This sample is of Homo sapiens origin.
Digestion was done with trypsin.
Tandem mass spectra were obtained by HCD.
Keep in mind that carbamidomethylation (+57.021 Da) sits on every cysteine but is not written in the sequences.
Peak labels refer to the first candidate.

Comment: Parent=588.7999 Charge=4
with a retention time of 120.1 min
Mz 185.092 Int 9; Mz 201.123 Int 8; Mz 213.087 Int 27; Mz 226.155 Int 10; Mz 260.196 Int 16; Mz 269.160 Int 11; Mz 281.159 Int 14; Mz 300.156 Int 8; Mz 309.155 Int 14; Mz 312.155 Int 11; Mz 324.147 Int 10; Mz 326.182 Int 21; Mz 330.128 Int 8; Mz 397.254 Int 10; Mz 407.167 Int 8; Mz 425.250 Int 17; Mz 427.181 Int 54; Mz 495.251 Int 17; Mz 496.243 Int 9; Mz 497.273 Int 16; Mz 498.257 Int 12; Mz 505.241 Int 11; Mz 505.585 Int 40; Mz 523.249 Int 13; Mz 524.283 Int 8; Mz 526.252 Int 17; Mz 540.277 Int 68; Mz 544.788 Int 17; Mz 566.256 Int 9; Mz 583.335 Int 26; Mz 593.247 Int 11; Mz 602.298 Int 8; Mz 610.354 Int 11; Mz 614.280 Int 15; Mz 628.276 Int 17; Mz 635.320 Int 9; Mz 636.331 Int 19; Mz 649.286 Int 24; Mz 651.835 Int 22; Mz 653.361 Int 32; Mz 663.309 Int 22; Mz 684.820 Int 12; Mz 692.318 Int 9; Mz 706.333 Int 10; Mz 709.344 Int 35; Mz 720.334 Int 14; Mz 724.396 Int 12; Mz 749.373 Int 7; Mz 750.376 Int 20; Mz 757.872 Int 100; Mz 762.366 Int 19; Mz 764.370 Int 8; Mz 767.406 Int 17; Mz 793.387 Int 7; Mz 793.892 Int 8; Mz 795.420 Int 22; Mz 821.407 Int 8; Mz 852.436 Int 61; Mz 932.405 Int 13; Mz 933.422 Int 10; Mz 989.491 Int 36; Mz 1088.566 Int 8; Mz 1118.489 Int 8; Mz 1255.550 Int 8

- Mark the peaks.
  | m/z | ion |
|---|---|
| 260.196 | y2 +LK |
| 397.254 | y3 +H |
| 583.335 | y4 +W |
| 795.420 | y6 +PD |
| 852.436 | y7 +G |
| 989.491 | y8 +H |
| 495.251 | y8(2+) |
| 1088.566 | y9 +V |
| 544.788 | y9(2+) |
| 602.298 | y10(2+) +D |
| 651.835 | y11(2+) +V |
| 709.344 | y12(2+) +D |
| 757.872 | y13(2+) +P |
| 505.585 | y13(3+) |
| 793.387 | y14(2+) +A |
| 326.182 | b3 +(+43.01)-GPK |
| 425.250 | b4 +V |
| 540.277 | b5 +D |
| 653.361 | b6 +I |
| 767.406 | b7 +N |
| 309.155 | b3-NH3 |
| 523.249 | b5-NH3 |
| 636.331 | b6-NH3 |
| 750.376 | b7-NH3 |
| 821.407 | b8-NH3 |
| 185.092 | int PD-CO |
| 213.087 | int PD |
| 226.155 | int PK |
| 312.155 | int PDV |
| 324.147 | int WH |
| 330.128 | int DVD |
| 407.167 | int HGPD |
| 427.181 | int PDVD |
| 526.252 | int PDVDV |
| 663.309 | int PDVDVH |
| 793.892 | y14(2+)+i |

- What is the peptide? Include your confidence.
  (+43.01)-GPKVDINAPDVDVHGPDWHLK
Assignment confidence: 99%
Also possible: none

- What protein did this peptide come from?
  Neuroblast differentiation-associated protein AHNAK (AHNAK, Q09666), residues 3581 to 3601.